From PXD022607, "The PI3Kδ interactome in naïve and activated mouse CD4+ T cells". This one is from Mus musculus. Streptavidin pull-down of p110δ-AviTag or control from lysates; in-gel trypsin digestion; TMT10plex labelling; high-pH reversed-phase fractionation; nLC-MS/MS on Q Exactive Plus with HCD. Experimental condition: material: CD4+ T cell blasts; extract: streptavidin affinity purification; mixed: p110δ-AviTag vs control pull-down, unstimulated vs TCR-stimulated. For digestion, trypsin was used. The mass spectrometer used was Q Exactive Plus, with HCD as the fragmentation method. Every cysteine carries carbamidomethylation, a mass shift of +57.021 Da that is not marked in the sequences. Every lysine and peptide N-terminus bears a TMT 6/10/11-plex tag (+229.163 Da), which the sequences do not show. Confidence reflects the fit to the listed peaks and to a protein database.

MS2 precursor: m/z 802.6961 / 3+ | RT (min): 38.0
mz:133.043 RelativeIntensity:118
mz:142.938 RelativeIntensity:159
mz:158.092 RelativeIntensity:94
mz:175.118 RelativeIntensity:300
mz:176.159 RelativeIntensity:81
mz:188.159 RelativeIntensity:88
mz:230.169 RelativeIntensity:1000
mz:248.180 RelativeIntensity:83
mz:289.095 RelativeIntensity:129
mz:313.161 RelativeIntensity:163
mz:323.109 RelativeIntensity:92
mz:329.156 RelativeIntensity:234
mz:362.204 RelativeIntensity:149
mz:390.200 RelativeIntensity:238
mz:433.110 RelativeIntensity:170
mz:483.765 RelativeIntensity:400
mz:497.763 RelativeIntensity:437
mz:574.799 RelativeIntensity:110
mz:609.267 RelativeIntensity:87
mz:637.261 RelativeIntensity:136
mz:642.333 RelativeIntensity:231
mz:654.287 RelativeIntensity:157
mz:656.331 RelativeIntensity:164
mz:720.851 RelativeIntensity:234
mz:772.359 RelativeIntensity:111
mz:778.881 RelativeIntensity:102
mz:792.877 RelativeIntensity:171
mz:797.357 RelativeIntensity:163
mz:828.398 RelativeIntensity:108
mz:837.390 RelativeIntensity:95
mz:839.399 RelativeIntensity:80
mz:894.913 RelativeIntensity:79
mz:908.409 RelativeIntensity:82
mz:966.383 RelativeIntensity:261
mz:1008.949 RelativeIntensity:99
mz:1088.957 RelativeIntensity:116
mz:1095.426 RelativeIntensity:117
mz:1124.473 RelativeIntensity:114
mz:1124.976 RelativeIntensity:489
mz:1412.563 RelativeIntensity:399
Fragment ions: 133.043 = Imm-C(cam); 158.092 = y1-NH3; 175.118 = y1; 230.169 = tag ion; 289.095 = internal CQ; 362.204 = a1; 390.200 = b1; 497.763 = b4(2+); 574.799 = b6(2+); 609.267 = a3; 637.261 = b3; 656.331 = b7(2+); 720.851 = b8(2+); 792.877 = b10(2+); 828.398 = b11(2+); 908.409 = b12(2+); 966.383 = y8; 1008.949 = y15(2+); 1095.426 = y9; 1412.563 = y12
Possible identities:
1. CSCKPGYEGSACQCQR, 99%
Mods: only the fixed ones
Calculated monoisotopic mass: 2405.0750 Da
Precursor error: -3.6 ppm
Matched intensity: 58%
Cleavages seen: 10 of 15
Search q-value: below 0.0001
Protein: Integrin beta-2 (Itgb2, P11835)
Measured neutral mass: 2405.066 Da